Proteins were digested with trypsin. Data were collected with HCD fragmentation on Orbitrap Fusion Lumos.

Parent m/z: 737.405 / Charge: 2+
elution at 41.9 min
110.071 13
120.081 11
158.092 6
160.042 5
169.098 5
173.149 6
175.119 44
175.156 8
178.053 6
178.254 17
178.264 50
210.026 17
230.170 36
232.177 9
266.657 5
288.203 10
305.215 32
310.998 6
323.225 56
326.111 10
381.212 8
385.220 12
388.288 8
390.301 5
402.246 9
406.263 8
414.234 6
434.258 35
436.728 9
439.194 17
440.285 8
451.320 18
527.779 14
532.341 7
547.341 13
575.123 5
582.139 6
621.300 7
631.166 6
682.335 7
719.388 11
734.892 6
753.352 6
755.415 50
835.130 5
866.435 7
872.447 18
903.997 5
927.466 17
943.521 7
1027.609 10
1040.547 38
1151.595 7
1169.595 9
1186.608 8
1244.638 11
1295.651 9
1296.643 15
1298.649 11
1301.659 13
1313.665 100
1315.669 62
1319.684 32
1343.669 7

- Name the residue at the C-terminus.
  Arginine, i.e. R.

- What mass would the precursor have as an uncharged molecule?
  Subtract 1.00728 from the m/z and multiply the result by 2: 1472.795 Da.

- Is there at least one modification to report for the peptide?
  Yes, it has a TMTpro tag on the N-terminus and oxidation on H5.

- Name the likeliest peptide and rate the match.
  - (tmtpro)-ELGDH(ox)VTNLR, probable, 90%

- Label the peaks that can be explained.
  175.119 = y1 | 288.203 = y2 | 402.246 = y3 | 755.415 = y6 | 927.466 = y8 | 1040.547 = y9 | 434.258 = b1 | 547.341 = b2 | 719.388 = b4 | 872.447 = b5 | 436.728 = b5++ | 1186.608 = b8 | 158.092 = y1-NH3 | 385.220 = y3-NH3 | 527.779 = b7-H2O++ | 406.263 = a1 | 326.111 = internal-GDH(ox) | 439.194 = internal-LGDH(ox) | 110.071 = H immonium | 305.215 = cleaved tag

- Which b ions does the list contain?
  b1, b2, b4, b5 and b8.